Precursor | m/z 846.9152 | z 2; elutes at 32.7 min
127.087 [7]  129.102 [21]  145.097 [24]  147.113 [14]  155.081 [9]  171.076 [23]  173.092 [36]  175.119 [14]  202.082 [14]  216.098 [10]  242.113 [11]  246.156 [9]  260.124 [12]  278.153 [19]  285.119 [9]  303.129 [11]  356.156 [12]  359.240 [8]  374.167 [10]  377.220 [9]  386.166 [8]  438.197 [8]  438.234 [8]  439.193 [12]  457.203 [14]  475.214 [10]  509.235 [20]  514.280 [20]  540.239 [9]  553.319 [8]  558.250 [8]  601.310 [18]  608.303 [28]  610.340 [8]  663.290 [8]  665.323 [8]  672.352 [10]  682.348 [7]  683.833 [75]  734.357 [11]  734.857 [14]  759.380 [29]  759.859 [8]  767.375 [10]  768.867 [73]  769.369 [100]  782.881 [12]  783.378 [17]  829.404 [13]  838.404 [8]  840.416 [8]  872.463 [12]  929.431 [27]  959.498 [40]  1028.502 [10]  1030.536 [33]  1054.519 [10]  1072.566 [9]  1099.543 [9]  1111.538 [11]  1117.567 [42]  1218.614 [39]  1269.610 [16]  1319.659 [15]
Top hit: TASNTTSASLSASHVMK
Certainty: near certain, 99%
Lower-ranked matches: none found
Modifications: none
Elemental formula: C68H117N21O27S
Monoisotopic mass: 1691.8148 Da
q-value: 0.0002
Protein match: WD40/YVTN repeat-like-containing domain (A0A0F7SKR2)
Location: 752-768
Species: Phaffia rhodozyma
Interpreted peaks: 129.102 = y1-H2O, 145.097 = a2, 147.113 = y1, 155.081 = b2-H2O, 173.092 = b2, 202.082 = int(SN), 216.098 = int(NT), 242.113 = b3-H2O, 260.124 = b3, 278.153 = y2, 285.119 = int(SNT-H2O), 303.129 = int(SNT), 356.156 = b4-H2O, 374.167 = b4, 377.220 = y3, 457.203 = b5-H2O, 475.214 = b5, 514.280 = y4, 558.250 = b6-H2O, 601.310 = y5, 663.290 = b7, 672.352 = y6, 759.380 = y7, 838.404 = parent-NH3^2, 872.463 = y8, 959.498 = y9, 1030.536 = y10, 1117.567 = y11, 1218.614 = y12, 1319.659 = y13

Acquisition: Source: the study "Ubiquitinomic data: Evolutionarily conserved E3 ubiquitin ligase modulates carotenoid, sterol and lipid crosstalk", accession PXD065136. Derived from Phaffia rhodozyma. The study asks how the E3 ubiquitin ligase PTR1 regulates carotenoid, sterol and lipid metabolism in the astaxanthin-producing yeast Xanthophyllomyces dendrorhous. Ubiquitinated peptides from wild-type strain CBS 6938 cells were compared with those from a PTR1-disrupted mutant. Enzymatic digestion was performed using trypsin. Instrument: Q Exactive HF-X (fragmentation by HCD).